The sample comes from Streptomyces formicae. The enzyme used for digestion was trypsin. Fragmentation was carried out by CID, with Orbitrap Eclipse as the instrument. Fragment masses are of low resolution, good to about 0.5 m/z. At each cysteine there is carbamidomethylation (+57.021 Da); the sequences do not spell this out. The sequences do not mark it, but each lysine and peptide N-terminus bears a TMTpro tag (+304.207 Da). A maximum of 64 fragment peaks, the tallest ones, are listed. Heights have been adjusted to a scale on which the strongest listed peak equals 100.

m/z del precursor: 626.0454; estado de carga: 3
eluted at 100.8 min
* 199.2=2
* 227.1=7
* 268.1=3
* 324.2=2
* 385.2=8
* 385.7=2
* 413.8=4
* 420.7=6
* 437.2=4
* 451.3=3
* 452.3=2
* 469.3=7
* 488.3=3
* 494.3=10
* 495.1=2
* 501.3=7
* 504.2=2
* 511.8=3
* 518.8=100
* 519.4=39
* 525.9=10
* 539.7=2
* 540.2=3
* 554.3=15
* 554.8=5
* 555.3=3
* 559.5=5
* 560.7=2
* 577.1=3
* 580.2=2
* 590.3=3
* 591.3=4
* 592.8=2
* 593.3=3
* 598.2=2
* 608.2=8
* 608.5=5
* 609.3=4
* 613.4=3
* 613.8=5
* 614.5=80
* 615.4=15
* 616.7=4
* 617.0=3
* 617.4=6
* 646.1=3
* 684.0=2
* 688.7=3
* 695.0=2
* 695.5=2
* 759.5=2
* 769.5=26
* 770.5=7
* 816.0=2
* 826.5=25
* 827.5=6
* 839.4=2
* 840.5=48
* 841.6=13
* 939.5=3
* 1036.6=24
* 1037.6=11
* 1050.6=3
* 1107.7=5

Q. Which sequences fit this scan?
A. PVLPEPLGPLAELAR
Confidence in the match: near certain

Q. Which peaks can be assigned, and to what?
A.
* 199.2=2 ?
* 227.1=7 ?
* 268.1=3 ?
* 324.2=2 ?
* 385.2=8 y7(2+)
* 385.7=2 ?
* 413.8=4 y8(2+)
* 420.7=6 ?
* 437.2=4 ?
* 451.3=3 ?
* 452.3=2 ?
* 469.3=7 ?
* 488.3=3 y4
* 494.3=10 ?
* 495.1=2 ?
* 501.3=7 b2
* 504.2=2 ?
* 511.8=3 ?
* 518.8=100 y10(2+)
* 519.4=39 ?
* 525.9=10 b7(2+)
* 539.7=2 ?
* 540.2=3 ?
* 554.3=15 b8(2+)
* 554.8=5 ?
* 555.3=3 ?
* 559.5=5 y5
* 560.7=2 ?
* 577.1=3 ?
* 580.2=2 ?
* 590.3=3 ?
* 591.3=4 ?
* 592.8=2 ?
* 593.3=3 ?
* 598.2=2 ?
* 608.2=8 ?
* 608.5=5 ?
* 609.3=4 ?
* 613.4=3 ?
* 613.8=5 ?
* 614.5=80 b3
* 615.4=15 b3 13C
* 616.7=4 ?
* 617.0=3 ?
* 617.4=6 ?
* 646.1=3 ?
* 684.0=2 ?
* 688.7=3 y13(2+)
* 695.0=2 ?
* 695.5=2 ?
* 759.5=2 ?
* 769.5=26 y7
* 770.5=7 y7 13C
* 816.0=2 b13(2+)
* 826.5=25 y8
* 827.5=6 y8 13C
* 839.4=2 ?
* 840.5=48 b5
* 841.6=13 b5 13C
* 939.5=3 y9
* 1036.6=24 y10
* 1037.6=11 y10 13C
* 1050.6=3 b7
* 1107.7=5 b8

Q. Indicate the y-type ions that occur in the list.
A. y4, y5, y7, y8, y9, y10 and y13.